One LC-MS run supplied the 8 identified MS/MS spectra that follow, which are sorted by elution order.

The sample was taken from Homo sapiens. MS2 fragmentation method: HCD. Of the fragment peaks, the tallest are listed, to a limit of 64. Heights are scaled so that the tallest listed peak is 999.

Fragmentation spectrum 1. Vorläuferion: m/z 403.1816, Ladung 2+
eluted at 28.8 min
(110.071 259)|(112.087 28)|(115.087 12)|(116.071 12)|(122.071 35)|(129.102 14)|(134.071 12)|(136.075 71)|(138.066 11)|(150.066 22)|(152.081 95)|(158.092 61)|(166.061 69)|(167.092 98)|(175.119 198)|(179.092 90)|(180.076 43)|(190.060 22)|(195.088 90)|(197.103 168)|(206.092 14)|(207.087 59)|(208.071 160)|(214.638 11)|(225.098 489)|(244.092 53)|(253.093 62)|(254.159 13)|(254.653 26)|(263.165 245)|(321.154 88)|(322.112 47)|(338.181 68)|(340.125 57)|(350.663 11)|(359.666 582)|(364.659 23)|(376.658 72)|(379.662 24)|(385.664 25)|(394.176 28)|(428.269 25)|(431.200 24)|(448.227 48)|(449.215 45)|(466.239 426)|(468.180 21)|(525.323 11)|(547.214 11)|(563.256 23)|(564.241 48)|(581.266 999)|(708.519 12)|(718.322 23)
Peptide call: SHDQYR
Confidence: very high, 99%
Error: -3.5 ppm
Source protein: N-acetylneuraminate-9-phosphate synthase (NANS, Q9NR45)
Organism: Homo sapiens
Fragment annotation:
581.266 y4
359.666 y5(2+)
225.098 b2
466.239 y3
110.071 Imm-H
175.119 y1
197.103 a2
321.154 y2-NH3
136.075 Imm-Y
338.181 y2
253.093 int(HD)
158.092 y1-NH3
207.087 b2-H2O
340.125 b3
244.092 int(DQ)
564.241 y4-NH3
448.227 y3-H2O
322.112 b3-H2O
449.215 y3-NH3
112.087 Imm-R-NH3
394.176 precursor-H2O(2+)
563.256 y4-H2O
718.322 y5
468.180 b4
350.663 y5-H2O(2+)

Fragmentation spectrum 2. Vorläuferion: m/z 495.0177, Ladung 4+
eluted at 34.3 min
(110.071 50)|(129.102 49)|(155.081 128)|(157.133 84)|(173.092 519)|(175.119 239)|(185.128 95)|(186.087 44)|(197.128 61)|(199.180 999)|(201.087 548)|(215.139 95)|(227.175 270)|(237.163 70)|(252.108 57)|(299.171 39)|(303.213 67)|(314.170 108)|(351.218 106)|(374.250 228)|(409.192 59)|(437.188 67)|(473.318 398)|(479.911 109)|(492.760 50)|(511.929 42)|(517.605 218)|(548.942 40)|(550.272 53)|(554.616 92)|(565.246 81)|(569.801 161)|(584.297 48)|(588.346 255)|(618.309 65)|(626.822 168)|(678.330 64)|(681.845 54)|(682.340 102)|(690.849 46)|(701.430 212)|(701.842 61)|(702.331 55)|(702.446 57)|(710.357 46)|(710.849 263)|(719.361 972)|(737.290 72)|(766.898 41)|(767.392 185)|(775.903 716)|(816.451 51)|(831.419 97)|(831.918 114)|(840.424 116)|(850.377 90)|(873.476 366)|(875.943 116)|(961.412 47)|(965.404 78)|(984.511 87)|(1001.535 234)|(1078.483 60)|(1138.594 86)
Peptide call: IIAEIGQNHQGDLDVAKR
Confidence: very high, 99%
Error: -1.1 ppm
Source protein: N-acetylneuraminate-9-phosphate synthase (NANS, Q9NR45)
Organism: Homo sapiens
Fragment annotation:
199.180 a2
719.361 y13(2+)
775.903 y14(2+)
201.087 int(AE)
173.092 int(AE-CO)
473.318 y4
873.476 y8
227.175 b2
710.849 y13-NH3(2+)
588.346 y5
175.119 y1
1001.535 y9
374.250 y3
517.605 y14(3+)
701.430 y6
767.392 y14-NH3(2+)
626.822 y11(2+)
569.801 y10(2+)
840.424 y15(2+)
875.943 y16(2+)
831.918 y15-NH3(2+)
479.911 y13(3+)
314.170 int(IAE)
351.218 y6(2+)
682.340 y12-NH3(2+)
831.419 y15-H2O(2+)
185.128 int(IA)
984.511 y9-NH3
1138.594 y10
157.133 int(IA-CO)
237.163 y4(2+)
303.213 y2
437.188 int(GQNH)
618.309 y11-NH3(2+)
252.108 int(NH)
681.845 y12-H2O(2+)
816.451 y7
492.760 y9-NH3(2+)
110.071 Imm-H
584.297 y16(3+)
710.357 y13-H2O(2+)
690.849 y12(2+)
186.087 int(GQ)
766.898 y14-H2O(2+)
299.171 int(IGQ)

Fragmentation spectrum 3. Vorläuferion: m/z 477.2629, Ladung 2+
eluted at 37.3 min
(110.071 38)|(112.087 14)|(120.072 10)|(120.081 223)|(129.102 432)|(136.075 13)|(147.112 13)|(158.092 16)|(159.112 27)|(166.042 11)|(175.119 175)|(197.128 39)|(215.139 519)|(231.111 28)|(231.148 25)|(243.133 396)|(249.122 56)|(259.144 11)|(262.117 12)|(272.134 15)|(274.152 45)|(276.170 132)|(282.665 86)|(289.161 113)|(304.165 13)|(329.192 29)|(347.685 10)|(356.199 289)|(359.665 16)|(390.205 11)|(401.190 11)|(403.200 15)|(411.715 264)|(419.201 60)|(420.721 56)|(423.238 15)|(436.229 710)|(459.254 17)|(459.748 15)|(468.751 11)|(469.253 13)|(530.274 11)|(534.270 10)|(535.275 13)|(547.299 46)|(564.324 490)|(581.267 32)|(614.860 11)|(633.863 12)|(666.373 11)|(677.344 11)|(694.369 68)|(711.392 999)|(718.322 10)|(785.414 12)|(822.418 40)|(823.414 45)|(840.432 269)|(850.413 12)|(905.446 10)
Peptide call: LEFKFNR
Confidence: very high, 99%
Error: -1.9 ppm
Source protein: N-acetylneuraminate-9-phosphate synthase (NANS, Q9NR45)
Organism: Homo sapiens
Fragment annotation:
711.392 y5
436.229 y3
215.139 a2
564.324 y4
243.133 b2
356.199 y5(2+)
840.432 y6
411.715 y6-H2O(2+)
120.081 Imm-F
175.119 y1
276.170 int(FK)
289.161 y2
282.665 y4(2+)
694.369 y5-NH3
419.201 y3-NH3
420.721 y6(2+)
547.299 y4-NH3
823.414 y6-NH3
274.152 y4-NH3(2+)
822.418 y6-H2O
158.092 y1-NH3
423.238 int(FKF)
272.134 y2-NH3
112.087 Imm-R-NH3
469.253 precursor-NH3(2+) 13C
262.117 int(FN)
468.751 precursor-NH3(2+)
390.205 b3
347.685 y5-NH3(2+)

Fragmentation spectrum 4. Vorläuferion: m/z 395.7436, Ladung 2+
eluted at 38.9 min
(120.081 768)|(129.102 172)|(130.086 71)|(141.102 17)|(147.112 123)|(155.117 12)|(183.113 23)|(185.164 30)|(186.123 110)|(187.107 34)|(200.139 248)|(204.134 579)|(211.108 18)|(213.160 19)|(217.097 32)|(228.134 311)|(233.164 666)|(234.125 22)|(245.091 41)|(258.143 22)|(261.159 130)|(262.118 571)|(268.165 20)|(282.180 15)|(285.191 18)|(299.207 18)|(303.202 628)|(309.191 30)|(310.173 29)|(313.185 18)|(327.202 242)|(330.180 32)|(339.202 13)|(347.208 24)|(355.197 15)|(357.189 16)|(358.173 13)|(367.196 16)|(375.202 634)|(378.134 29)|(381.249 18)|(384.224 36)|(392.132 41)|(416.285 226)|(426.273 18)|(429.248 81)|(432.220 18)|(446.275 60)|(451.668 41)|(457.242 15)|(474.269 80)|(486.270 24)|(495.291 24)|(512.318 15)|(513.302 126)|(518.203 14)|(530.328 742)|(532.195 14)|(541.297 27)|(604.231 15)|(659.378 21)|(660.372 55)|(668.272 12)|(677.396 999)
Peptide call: IFNLVGK
Confidence: very high, 99%
Error: -2.8 ppm
Source protein: N-acetylneuraminate-9-phosphate synthase (NANS, Q9NR45)
Organism: Homo sapiens
Fragment annotation:
677.396 y6
120.081 Imm-F
530.328 y5
233.164 a2
375.202 b3
303.202 y3
204.134 y2
262.118 int(FN)
228.134 int(NL)
200.139 int(NL-CO)
327.202 int(NLV)
416.285 y4
129.102 y1-H2O
261.159 b2
513.302 y5-NH3
147.112 y1
186.123 y2-H2O
474.269 int(FNLV)
130.086 y1-NH3
660.372 y6-NH3
384.224 int(NLVG)
187.107 y2-NH3
185.164 int(LV-CO)
347.208 a3
234.125 int(FN-CO)
213.160 int(LV)
285.191 y3-H2O
357.189 b3-H2O
339.202 y6(2+)
358.173 b3-NH3

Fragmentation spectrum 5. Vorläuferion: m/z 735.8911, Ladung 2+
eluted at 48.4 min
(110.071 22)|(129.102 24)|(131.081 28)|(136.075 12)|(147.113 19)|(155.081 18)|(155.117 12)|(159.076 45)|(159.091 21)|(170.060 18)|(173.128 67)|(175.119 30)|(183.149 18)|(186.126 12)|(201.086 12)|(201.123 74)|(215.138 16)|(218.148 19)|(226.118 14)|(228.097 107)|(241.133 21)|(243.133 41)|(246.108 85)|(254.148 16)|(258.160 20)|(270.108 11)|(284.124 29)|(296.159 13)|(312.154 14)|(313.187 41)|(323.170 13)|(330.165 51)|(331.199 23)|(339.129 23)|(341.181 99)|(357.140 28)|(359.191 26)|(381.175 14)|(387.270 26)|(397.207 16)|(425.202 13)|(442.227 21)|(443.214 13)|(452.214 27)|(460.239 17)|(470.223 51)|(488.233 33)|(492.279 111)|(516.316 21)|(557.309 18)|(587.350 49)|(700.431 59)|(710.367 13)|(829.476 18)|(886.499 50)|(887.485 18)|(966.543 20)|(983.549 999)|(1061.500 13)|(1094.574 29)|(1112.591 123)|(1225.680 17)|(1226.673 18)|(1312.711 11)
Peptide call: SASLEPGELAELVR
Confidence: very high, 99%
Error: -3.3 ppm
Source protein: N-acetylneuraminate-9-phosphate synthase (NANS, Q9NR45)
Organism: Homo sapiens
Fragment annotation:
983.549 y9
1112.591 y10
492.279 y9(2+)
228.097 b3-H2O
341.181 b4-H2O
246.108 b3
201.123 int(SL)
173.128 int(SL-CO)
700.431 y6
470.223 b5-H2O
330.165 int(SLE)
886.499 y8
587.350 y5
159.076 b2
243.133 int(LE)
488.233 b5
175.119 y1
284.124 int(EPG)
1094.574 y10-H2O
131.081 a2
359.191 b4
387.270 y3
331.199 a4
516.316 y4
1226.673 y11 13C
829.476 y7
155.081 int(PG)
1225.680 y11
460.239 a5
215.138 int(LE-CO)
397.207 int(LEPG)
312.154 int(SLE-H2O)
443.214 int(ELAE)
201.086 int(AE)
1312.711 y12

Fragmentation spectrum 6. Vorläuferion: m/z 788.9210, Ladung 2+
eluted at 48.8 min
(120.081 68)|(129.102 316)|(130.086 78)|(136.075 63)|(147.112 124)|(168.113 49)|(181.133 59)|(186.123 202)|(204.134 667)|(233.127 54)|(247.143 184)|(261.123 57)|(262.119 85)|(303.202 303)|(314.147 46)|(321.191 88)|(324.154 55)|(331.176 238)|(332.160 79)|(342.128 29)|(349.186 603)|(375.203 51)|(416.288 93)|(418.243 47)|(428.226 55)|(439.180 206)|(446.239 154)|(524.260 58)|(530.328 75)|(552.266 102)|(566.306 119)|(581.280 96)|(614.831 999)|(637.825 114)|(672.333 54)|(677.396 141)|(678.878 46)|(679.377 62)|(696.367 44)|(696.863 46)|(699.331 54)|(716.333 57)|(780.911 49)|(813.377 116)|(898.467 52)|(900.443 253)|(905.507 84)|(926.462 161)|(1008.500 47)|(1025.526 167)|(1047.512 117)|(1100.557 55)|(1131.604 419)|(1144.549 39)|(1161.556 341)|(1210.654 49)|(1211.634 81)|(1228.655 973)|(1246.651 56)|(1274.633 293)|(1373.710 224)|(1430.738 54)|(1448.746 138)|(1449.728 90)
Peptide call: KGYPPEDIFNLVGK
Confidence: very high, 99%
Error: -1.4 ppm
Source protein: N-acetylneuraminate-9-phosphate synthase (NANS, Q9NR45)
Organism: Homo sapiens
Fragment annotation:
614.831 y11(2+)
1228.655 y11
204.134 y2
349.186 b3
1131.604 y10
1161.556 b10
129.102 y1-H2O
303.202 y3
1274.633 b11
900.443 b8
331.176 b3-H2O
1373.710 b12
439.180 int(PPED)
186.123 b2
446.239 b4
677.396 y6
1448.746 y13
147.112 y1
566.306 y10(2+)
1047.512 b9
637.825 b11(2+)
552.266 int(PPEDI)
581.280 b10(2+)
416.288 y4
321.191 a3
262.119 int(FN)
905.507 y8
1211.634 y11-NH3
332.160 b3-NH3
130.086 y1-NH3
530.328 y5
120.081 Imm-F
136.075 Imm-Y
524.260 b9(2+)
261.123 int(YP)
1246.651 a11
324.154 int(PPE)
428.226 b4-H2O
672.333 b6
1430.738 b13
233.127 int(YP-CO)
699.331 int(PPEDIF)
375.203 int(IFN)
168.113 b2-H2O
1210.654 y11-H2O
418.243 a4
696.863 y12(2+) 13C
696.367 y12(2+)
342.128 int(PED)

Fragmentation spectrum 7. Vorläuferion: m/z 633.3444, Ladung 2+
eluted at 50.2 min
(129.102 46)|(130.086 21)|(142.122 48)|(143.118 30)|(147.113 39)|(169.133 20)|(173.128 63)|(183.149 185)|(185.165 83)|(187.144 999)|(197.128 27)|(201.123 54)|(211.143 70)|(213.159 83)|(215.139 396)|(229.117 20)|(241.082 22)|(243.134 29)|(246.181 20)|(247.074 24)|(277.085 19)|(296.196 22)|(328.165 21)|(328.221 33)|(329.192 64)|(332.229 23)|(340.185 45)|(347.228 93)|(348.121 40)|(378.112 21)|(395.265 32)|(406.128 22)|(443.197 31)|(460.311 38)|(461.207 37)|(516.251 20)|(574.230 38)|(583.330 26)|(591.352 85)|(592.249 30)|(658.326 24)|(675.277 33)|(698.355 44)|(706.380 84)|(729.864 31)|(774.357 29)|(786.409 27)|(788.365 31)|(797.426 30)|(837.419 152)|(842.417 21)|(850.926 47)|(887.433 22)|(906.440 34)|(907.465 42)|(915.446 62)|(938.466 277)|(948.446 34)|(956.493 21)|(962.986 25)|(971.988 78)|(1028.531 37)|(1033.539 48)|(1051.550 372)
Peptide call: TILTMDMLTVK
Confidence: very high, 99%
Error: -2.2 ppm
Source protein: N-acetylneuraminate-9-phosphate synthase (NANS, Q9NR45)
Organism: Homo sapiens
Fragment annotation:
187.144 a2
215.139 b2
1051.550 y9
938.466 y8
837.419 y7
347.228 y3
591.352 y5
706.380 y6
173.128 int(TV-CO)
201.123 int(TV)
1033.539 y9-H2O
129.102 y1-H2O
348.121 int(TMD)
147.113 y1
460.311 y4
461.207 int(LTMD)
328.221 b3
788.365 b7-H2O
197.128 b2-H2O
247.074 int(MD)
130.086 y1-NH3
378.112 int(MDM)
246.181 y2

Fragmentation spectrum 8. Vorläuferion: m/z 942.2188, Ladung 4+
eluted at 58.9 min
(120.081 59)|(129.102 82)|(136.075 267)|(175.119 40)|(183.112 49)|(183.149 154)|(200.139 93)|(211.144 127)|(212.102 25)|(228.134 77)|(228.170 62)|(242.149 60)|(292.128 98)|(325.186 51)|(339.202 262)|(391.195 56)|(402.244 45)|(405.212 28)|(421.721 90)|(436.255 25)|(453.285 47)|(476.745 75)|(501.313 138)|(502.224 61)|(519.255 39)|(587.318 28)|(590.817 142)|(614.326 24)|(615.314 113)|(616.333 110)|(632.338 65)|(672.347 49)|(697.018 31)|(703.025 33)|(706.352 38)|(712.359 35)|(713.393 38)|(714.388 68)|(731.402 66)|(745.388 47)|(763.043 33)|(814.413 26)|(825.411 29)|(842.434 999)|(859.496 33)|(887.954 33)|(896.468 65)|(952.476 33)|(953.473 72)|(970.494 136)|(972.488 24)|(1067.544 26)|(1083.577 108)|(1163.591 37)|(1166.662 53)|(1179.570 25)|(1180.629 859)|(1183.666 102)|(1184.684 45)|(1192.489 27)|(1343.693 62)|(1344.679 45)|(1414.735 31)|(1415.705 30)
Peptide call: (+42.01)-VYQIVKPLNPNFC(+57.02)FLQC(+57.02)TSAYPLQPEDVNLR
Confidence: high, 85%
Other possibilities: VYQIVK(+42.01)PLNPNFC(+57.02)FLQC(+57.02)TSAYPLQPEDVNLR (very low, 5%)
The site of the modification is ambiguous.
Error: -6.2 ppm
Source protein: N-acetylneuraminate-9-phosphate synthase (NANS, Q9NR45)
Organism: Homo sapiens
Fragment annotation (top candidate):
842.434 y7
1180.629 y10
136.075 Imm-Y
339.202 int(PLQ)
183.149 int(PL-CO)
590.817 y10(2+)
501.313 y4
970.494 y8
211.144 int(PL)
616.333 y5
1083.577 y9
292.128 int(YQ)
200.139 int(LN-CO)
421.721 y7(2+)
228.134 int(LN)
476.745 y8-H2O(2+)
953.473 y8-NH3
1343.693 y11
228.170 int(VK)
242.149 int(QI)
120.081 Imm-F
325.186 int(PLN)
672.347 y11(2+)
745.388 y6
402.244 y3
175.119 y1
1163.591 y10-NH3
952.476 y8-H2O
1414.735 y12
825.411 y7-NH3
405.212 a3
436.255 int(PLQP)
212.102 int(NP)